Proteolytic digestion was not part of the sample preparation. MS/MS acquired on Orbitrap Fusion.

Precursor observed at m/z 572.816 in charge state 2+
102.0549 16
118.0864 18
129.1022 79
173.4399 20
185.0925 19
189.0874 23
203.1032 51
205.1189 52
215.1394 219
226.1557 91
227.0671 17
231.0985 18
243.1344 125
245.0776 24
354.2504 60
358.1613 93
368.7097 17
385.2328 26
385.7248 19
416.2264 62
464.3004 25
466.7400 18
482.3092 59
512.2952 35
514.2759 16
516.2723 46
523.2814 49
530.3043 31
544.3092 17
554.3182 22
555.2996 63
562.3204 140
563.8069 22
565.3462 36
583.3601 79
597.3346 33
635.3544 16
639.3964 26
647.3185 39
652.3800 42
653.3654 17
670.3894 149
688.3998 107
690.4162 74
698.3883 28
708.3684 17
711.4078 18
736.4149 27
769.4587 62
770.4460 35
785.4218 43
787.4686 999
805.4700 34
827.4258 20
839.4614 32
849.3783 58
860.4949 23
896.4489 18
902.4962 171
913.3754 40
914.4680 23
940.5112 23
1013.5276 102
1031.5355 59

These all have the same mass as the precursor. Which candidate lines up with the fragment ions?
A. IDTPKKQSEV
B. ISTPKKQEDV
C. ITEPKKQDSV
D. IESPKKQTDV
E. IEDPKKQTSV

IEDPKKQTSV, candidate E. Tally of matched b and y ions: 4 for A, 4 for B, 7 for C, 6 for D and 14 for E.

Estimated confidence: near certain, 99%
Assignments: 787.4686 -> y7, 215.1394 -> a2, 902.4962 -> y8, 670.3894 -> int. PKKQTS, 562.3204 -> y5, 243.1344 -> b2, 1013.5276 -> y9-H2O, 358.1613 -> b3, 226.1557 -> int. PK, 583.3601 -> int. PKKQT, 690.4162 -> y6, 769.4587 -> y7-H2O, 354.2504 -> int. PKK, 482.3092 -> int. PKKQ, 1031.5355 -> y9, 205.1189 -> y2, 516.2723 -> y9++, 770.4460 -> y7-NH3, 839.4614 -> b7, 385.2328 -> y7-H2O++, 245.0776 -> int. ED, 189.0874 -> int. TS, 940.5112 -> b8, 563.8069 -> precursor-H2O++, 385.7248 -> y7-NH3++, 118.0864 -> y1, 711.4078 -> b6, 227.0671 -> int. ED-H2O, 544.3092 -> y5-H2O, 102.0549 -> immonium E, 514.2759 -> b9++